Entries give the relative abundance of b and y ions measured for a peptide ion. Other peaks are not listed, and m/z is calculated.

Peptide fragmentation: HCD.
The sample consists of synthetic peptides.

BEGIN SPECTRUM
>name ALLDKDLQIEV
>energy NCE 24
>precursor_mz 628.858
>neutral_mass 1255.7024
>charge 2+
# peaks
1) 118.086=7% (y(1))
2) 185.128=34% (b(2))
3) 247.129=35% (y(2))
4) 298.213=9% (b(3))
5) 360.213=22% (y(3))
6) 385.226=1% (b(7) 2+)
7) 413.239=5% (b(4))
8) 449.256=30% (b(8) 2+)
9) 488.271=6% (y(4))
10) 505.798=38% (b(9) 2+)
11) 536.798=7% (y(9) 2+)
12) 541.334=4% (b(5))
13) 570.319=56% (b(10) 2+)
14) 593.340=2% (y(10) 2+)
15) 656.361=3% (b(6))
16) 716.383=1% (y(6))
17) 769.445=16% (b(7))
18) 844.477=4% (y(7))
19) 897.504=100% (b(8))
20) 959.504=20% (y(8))
21) 1010.588=99% (b(9))
22) 1072.589=33% (y(9))
23) 1139.631=17% (b(10))
END SPECTRUM

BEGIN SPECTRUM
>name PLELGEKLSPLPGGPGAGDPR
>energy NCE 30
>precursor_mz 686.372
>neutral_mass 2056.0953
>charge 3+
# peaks
1) 175.119=5% (y(1))
2) 211.144=22% (b(2))
3) 272.172=100% (y(2))
4) 335.169=12% (y(7) 2+)
5) 340.187=20% (b(3))
6) 363.680=5% (y(8) 2+)
7) 387.199=1% (y(3))
8) 440.717=78% (y(10) 2+)
9) 444.220=7% (y(4))
10) 453.271=8% (b(4))
11) 484.277=3% (b(9) 2+)
12) 497.259=1% (y(11) 2+)
13) 510.292=1% (b(5))
14) 515.257=4% (y(5))
15) 532.803=11% (b(10) 2+)
16) 572.279=7% (y(6))
17) 589.345=9% (b(11) 2+)
18) 637.871=1% (b(12) 2+)
19) 639.335=7% (b(6))
20) 666.382=2% (b(13) 2+)
21) 669.331=18% (y(7))
22) 694.893=2% (b(14) 2+)
23) 726.353=10% (y(8))
24) 767.430=4% (b(7))
25) 774.412=1% (y(16) 2+)
26) 783.374=20% (y(9))
27) 802.923=6% (y(17) 2+)
28) 807.448=1% (b(17) 2+)
29) 859.465=5% (y(18) 2+)
30) 880.427=56% (y(10))
31) 893.473=2% (b(19) 2+)
32) 923.987=11% (y(19) 2+)
33) 967.546=13% (b(9))
34) 980.529=4% (y(20) 2+)
35) 993.511=2% (y(11))
36) 1064.599=2% (b(10))
37) 1090.564=6% (y(12))
38) 1177.683=25% (b(11))
39) 1331.757=1% (b(13))
40) 1388.778=3% (b(14))
END SPECTRUM

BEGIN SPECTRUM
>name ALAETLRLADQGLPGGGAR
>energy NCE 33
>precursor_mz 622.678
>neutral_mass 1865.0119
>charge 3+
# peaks
1) 175.119=20% (y(1))
2) 185.128=31% (b(2))
3) 256.166=5% (b(3))
4) 257.640=38% (y(6) 2+)
5) 360.199=3% (y(4))
6) 417.220=15% (y(5))
7) 514.273=100% (y(6))
8) 620.338=6% (b(12) 2+)
9) 627.357=8% (y(7))
10) 634.347=3% (y(13) 2+)
11) 684.379=12% (y(8))
12) 690.889=7% (y(14) 2+)
13) 725.407=4% (b(14) 2+)
14) 741.413=20% (y(15) 2+)
15) 755.441=5% (b(7))
16) 805.934=22% (y(16) 2+)
17) 812.437=10% (y(9))
18) 841.453=64% (y(17) 2+)
19) 927.464=6% (y(10))
20) 998.501=4% (y(11))
21) 1054.589=7% (b(10))
22) 1239.669=18% (b(12))
23) 1352.753=6% (b(13))
END SPECTRUM

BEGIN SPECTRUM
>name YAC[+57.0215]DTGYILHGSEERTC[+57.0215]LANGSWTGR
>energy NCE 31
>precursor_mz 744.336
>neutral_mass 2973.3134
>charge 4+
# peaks
1) 175.119=12% (y(1))
2) 232.140=4% (y(2))
3) 235.108=56% (b(2))
4) 333.188=6% (y(3))
5) 395.138=15% (b(3))
6) 510.165=3% (b(4))
7) 519.267=5% (y(4))
8) 606.299=6% (y(5))
9) 639.959=27% (y(17) 3+)
10) 663.321=11% (y(6))
11) 668.234=6% (b(6))
12) 677.654=13% (y(18) 3+)
13) 689.836=8% (y(12) 2+)
14) 715.348=11% (y(19) 3+)
15) 754.357=20% (y(13) 2+)
16) 769.703=6% (y(20) 3+)
17) 777.364=8% (y(7))
18) 788.710=20% (y(21) 3+)
19) 818.878=5% (y(14) 2+)
20) 819.358=4% (b(22) 3+)
21) 822.392=37% (y(22) 3+)
22) 848.401=8% (y(8))
23) 860.735=41% (y(23) 3+)
24) 862.394=16% (y(15) 2+)
25) 890.905=94% (y(16) 2+)
26) 914.078=77% (y(24) 3+)
27) 915.067=56% (b(24) 3+)
28) 937.757=35% (y(25) 3+)
29) 959.435=100% (y(17) 2+)
30) 1015.977=51% (y(18) 2+)
31) 1072.519=26% (y(19) 2+)
32) 1154.050=5% (y(20) 2+)
33) 1182.561=11% (y(21) 2+)
34) 1233.085=5% (y(22) 2+)
35) 1290.598=7% (y(23) 2+)
END SPECTRUM

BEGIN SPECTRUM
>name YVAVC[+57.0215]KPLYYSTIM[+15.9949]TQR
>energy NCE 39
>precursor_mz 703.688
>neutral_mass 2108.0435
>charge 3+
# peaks
1) 175.119=34% (y(1))
2) 263.139=100% (b(2))
3) 303.178=16% (y(2))
4) 332.676=2% (y(5) 2+)
5) 334.176=39% (b(3))
6) 361.189=3% (b(6) 2+)
7) 404.225=24% (y(3))
8) 433.245=4% (b(4))
9) 551.261=28% (y(4))
10) 593.275=2% (b(5))
11) 646.321=3% (y(10) 2+)
12) 664.345=13% (y(5))
13) 721.370=4% (b(6))
14) 758.895=2% (y(12) 2+)
15) 765.392=14% (y(6))
16) 818.423=3% (b(7))
17) 852.424=26% (y(7))
18) 853.420=9% (b(14) 2+)
19) 931.507=2% (b(8))
20) 1015.488=17% (y(8))
21) 1094.570=2% (b(9))
22) 1178.551=9% (y(9))
23) 1291.635=2% (y(10))
24) 1388.688=24% (y(11))
END SPECTRUM